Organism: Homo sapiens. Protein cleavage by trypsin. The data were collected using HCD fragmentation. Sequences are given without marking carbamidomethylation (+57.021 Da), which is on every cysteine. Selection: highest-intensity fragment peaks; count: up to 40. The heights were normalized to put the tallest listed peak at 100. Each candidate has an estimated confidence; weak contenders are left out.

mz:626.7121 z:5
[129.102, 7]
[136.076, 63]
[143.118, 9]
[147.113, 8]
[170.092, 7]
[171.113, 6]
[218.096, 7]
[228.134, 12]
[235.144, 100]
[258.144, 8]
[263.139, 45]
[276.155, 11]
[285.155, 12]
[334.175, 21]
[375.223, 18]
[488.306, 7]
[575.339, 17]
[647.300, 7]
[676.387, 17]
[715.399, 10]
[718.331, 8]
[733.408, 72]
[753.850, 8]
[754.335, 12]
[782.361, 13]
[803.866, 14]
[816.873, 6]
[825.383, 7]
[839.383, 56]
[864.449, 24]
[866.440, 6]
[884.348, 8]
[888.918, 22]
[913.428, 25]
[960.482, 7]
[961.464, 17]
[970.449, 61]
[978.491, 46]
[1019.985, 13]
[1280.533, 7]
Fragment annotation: 147.11 = y1 +K | 276.16 = y2 +E | 375.22 = y3 +V | 488.31 = y4 +I | 575.34 = y5 +S | 676.39 = y6 +T | 733.41 = y7 +G | 864.45 = y8 +M | 978.49 = y9 +N | 263.14 = b2 +YV | 334.18 = b3 +A | 913.43 = b17++ | 970.45 = b18++ +N | 647.30 = b18+++ | 1019.99 = b19++ +V | 129.10 = y1-H2O | 258.14 = y2-H2O | 715.40 = y7-H2O | 960.48 = y9-H2O | 961.46 = y9-NH3 | 235.14 = a2 | 143.12 = int VA-CO | 171.11 = int VA | 228.13 = int NL | 285.16 = int AVN | 136.08 = Imm-Y
Candidate sequences:
1) YVAVNLATSHPHYDEAGNVLNMGTSIVEK (0.99)
Elemental formula: C137H213N37O45S
Monoisotopic mass: 3128.5237 Da
Error: +0.1 ppm
Source protein: Beta,beta-carotene 15,15'-dioxygenase (BCO1, Q9HAY6)
Position in protein: 163-191
Species: Homo sapiens
Observed mass: 3128.524 Da